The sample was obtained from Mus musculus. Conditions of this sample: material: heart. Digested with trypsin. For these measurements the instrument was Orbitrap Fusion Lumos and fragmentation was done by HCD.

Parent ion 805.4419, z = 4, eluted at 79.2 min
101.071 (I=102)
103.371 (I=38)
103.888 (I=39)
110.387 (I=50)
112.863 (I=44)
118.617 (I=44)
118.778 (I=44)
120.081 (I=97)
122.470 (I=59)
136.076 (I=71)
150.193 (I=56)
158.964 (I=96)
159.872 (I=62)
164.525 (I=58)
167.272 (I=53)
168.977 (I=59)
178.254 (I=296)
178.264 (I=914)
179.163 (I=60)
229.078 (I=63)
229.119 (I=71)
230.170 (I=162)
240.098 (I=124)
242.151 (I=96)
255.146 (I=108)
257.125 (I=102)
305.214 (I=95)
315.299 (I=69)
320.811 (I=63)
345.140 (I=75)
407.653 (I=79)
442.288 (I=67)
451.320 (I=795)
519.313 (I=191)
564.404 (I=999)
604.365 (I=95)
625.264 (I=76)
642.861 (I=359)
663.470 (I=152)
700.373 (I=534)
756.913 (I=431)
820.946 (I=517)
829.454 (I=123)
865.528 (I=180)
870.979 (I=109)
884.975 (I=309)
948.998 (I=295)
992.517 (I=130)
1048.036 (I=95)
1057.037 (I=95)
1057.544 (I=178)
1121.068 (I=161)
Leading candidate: [+304.2071]-MEDTAK[+304.2071]DLQQQSEQLDSVLK[+304.2071]
Confidence in the match: near certain, 99%
Competing matches: none
Formula: C119[13C]21H235N29[15N]6O47S
Precursor error: +2.0 ppm
Share of listed intensity explained: 62%
Cleavages seen: 13 of 19
Protein match: Synaptosomal-associated protein 47 (Snap47, Q8R570)
Protein positions: 133-152
Protein's organism: Mus musculus
Order taken from the database: M1-K6, D16-S17
Assignments:
101.071 → imm. Q
229.119 → internal-DL
242.151 → internal-LQ
257.125 → internal-QQ
305.214 → cleaved tag
345.140 → internal-QSE
451.320 → y1
564.404 → y2
642.861 → b6++
663.470 → y3
700.373 → b7++
756.913 → b8++
820.946 → b9++
865.528 → y5
884.975 → b10++
948.998 → b11++
992.517 → b12++
1048.036 → b13-H2O++
1057.037 → b13++
1057.544 → b13++ isotope
1121.068 → b14++